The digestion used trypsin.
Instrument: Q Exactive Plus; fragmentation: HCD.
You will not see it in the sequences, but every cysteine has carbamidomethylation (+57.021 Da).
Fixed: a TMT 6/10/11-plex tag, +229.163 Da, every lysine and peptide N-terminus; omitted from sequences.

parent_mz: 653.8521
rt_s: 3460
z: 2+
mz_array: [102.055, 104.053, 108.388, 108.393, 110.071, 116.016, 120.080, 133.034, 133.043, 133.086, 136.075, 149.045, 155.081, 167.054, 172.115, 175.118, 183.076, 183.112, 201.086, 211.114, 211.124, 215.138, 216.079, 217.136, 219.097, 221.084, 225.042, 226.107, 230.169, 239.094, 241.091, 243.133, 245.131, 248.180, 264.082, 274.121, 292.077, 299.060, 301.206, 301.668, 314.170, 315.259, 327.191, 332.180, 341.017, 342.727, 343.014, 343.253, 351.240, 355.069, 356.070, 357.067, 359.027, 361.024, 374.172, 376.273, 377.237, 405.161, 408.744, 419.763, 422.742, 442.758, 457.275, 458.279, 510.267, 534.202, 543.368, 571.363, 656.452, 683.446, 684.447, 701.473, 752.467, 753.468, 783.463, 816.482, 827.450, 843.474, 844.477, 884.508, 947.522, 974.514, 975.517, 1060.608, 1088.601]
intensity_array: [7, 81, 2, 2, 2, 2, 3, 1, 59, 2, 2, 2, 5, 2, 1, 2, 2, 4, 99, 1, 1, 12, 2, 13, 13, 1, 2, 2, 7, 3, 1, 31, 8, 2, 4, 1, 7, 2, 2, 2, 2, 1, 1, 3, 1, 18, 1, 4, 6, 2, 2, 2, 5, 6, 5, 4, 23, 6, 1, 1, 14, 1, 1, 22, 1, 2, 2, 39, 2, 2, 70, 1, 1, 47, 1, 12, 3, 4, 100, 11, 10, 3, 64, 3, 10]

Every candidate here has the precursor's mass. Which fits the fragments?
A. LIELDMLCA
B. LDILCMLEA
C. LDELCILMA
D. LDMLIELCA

The peptide is LDILCMLEA (B).

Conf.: confident
Ion assignments: y2 at 219.097 | y3 at 332.180 | b1 at 343.253 | b2 at 458.279 | b3 at 571.363 | b4 at 684.447 | b5 at 844.477 | b6 at 975.517 | b7 at 1088.601 | y2-H2O at 201.086 | y3-H2O at 314.170 | a1 at 315.259 | a3 at 543.368 | a4 at 656.452 | a5 at 816.482 | a6 at 947.522 | a7 at 1060.608 | internal-LE-CO at 215.138 | internal-ML-CO at 217.136 | internal-LE at 243.133 | internal-ML at 245.131 | internal-CM-CO at 264.082 | internal-LC at 274.121 | internal-CM at 292.077 | internal-MLE at 374.172 | internal-LCM at 405.161 | internal-CMLE at 534.202 | immonium E at 102.055 | immonium M at 104.053 | immonium C(cam) at 133.043 | tag ion at 230.169